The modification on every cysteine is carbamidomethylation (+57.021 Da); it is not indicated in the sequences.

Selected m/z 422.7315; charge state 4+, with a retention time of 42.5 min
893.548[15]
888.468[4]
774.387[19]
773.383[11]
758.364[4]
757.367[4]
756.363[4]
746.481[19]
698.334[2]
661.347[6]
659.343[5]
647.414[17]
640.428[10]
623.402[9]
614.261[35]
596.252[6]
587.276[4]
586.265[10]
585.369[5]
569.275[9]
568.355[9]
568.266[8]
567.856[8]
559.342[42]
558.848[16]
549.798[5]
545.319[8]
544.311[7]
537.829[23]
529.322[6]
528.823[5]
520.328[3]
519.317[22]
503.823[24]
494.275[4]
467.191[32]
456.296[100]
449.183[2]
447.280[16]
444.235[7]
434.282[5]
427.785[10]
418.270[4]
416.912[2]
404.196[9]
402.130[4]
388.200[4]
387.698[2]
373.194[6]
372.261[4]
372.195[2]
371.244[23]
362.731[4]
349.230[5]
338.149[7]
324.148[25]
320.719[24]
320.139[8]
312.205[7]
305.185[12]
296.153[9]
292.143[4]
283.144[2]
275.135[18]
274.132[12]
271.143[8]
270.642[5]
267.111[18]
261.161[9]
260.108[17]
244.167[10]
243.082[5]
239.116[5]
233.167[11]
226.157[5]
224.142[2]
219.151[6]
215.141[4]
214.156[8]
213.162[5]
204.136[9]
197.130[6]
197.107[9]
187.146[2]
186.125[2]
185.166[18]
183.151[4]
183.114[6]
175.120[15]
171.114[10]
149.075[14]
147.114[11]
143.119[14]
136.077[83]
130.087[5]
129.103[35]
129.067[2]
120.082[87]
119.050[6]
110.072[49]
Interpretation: HEAEFYGITPLVRR (99%)
Molecular formula: C77H118N22O21
Monoisotopic mass: 1686.8842 Da
Precursor error: +7.5 ppm
From protein: BTB/POZ domain-containing protein KCTD3 (KCTD3, Q9Y597)
Protein positions: 95-108
Organism: Homo sapiens
Ion assignments: 175.120 y1 | 640.428 y5 | 320.719 y5^2 | 371.244 y6^2 | 427.785 y7^2 | 456.296 y8^2 | 537.829 y9^2 | 267.111 b2 | 338.149 b3 | 467.191 b4 | 614.261 b5 | 623.402 y5-17 | 312.205 y5-17^2 | 362.731 y6-17^2 | 528.823 y9-18^2 | 320.139 b3-18 | 449.183 b4-18 | 596.252 b5-18 | 239.116 a2 | 586.265 a5 | 143.119 internal-GI-28 | 171.114 internal-GI | 185.166 internal-LV-28 | 187.146 internal-IT-28 | 197.130 internal-IT-18 | 213.162 internal-LV | 215.141 internal-IT | 110.072 Imm-H | 120.082 Imm-F | 136.077 Imm-Y | 529.322 y9-18^2 isotope

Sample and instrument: The biological source of the sample is Homo sapiens. The digestion used trypsin. Which fragmentation method? HCD.